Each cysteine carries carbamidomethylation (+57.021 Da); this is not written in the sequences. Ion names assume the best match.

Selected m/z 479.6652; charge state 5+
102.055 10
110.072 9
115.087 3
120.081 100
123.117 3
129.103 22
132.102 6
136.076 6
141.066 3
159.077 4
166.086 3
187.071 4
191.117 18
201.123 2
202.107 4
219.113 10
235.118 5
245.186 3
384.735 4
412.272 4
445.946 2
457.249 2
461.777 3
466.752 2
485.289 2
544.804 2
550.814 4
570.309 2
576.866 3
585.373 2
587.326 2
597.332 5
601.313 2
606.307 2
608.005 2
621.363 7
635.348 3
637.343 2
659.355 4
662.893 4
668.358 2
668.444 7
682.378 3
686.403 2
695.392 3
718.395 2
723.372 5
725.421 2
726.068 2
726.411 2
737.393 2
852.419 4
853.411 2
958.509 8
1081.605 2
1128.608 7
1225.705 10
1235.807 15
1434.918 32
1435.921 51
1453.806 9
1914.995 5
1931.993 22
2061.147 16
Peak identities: 132.102 (y1); 245.186 (y2); 1225.705 (y11); 662.893 (y12 2+); 1453.806 (y13); 2061.147 (y19); 726.068 (y20 3+); 219.113 (b2); 958.509 (b18 2+); 718.395 (y13-H2O 2+); 191.117 (a2); 102.055 (imm E); 110.072 (imm H); 120.081 (imm F)
Putative IDs:
1. FADGPRPTVEVNGKKFTAPHIL (90%)
Formula: C110H172N30O30
Error: +1.7 ppm
Explained intensity: 42%
Bonds covered: 8 of 21
Protein match: Glutathione reductase, mitochondrial (Gsr, P47791)
Residues: 154-175
Organism: Mus musculus
Neutral mass: 2393.290 Da
Order taken from the database: F1-A2, G4-V9, N12-A18, P19-H20

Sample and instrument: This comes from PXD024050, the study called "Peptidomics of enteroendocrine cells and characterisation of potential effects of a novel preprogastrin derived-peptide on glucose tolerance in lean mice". The sample under study is from Mus musculus. Sample preparation did not include digestion with a protease. Tandem mass spectra were obtained on Q Exactive.